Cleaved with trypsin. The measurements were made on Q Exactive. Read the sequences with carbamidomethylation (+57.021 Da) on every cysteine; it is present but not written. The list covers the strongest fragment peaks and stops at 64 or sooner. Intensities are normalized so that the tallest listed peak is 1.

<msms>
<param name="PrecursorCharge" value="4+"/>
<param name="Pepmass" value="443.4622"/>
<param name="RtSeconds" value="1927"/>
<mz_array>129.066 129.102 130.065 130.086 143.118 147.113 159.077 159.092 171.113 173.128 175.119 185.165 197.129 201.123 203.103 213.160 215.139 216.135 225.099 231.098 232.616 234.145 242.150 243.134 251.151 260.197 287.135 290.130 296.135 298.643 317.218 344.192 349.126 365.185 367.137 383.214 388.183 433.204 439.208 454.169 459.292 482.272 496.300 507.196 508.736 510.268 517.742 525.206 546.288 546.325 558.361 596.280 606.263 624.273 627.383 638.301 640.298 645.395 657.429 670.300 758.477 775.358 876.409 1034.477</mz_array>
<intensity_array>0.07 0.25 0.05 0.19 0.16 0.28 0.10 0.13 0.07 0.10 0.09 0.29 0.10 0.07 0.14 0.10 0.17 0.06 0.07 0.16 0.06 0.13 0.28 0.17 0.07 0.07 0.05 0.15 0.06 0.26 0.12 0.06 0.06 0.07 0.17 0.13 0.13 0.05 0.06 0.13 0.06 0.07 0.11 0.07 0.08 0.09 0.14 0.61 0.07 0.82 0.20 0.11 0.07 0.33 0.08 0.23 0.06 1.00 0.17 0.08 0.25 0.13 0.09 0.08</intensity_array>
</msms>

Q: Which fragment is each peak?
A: 147.113 (y1 +K), 234.145 (y2 +S), 365.185 (y3 +M), 638.301 (y5 +LC), 775.358 (y6 +H), 388.183 (y6²⁺), 876.409 (y7 +T), 1034.477 (y9 +GT), 517.742 (y9²⁺), 159.077 (b2 +AS), 296.135 (b3 +H), 525.206 (b5 +ND), 624.273 (b6 +V), 129.102 (y1-H2O), 130.086 (y1-NH3), 216.135 (y2-H2O), 508.736 (y9-H2O²⁺), 507.196 (b5-H2O), 606.263 (b6-H2O), 596.280 (a6), 439.208 (parent-NH3⁴⁺), 367.137 (internal HND), 454.169 (internal SHND)

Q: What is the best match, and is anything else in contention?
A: ASHNDVIGTTHLCMSK
Conf.: 99%

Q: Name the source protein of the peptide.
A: Dysferlin, limb girdle muscular dystrophy 2B (autosomal recessive) (dysf, A0A8C4H4J8), residues 489 to 504.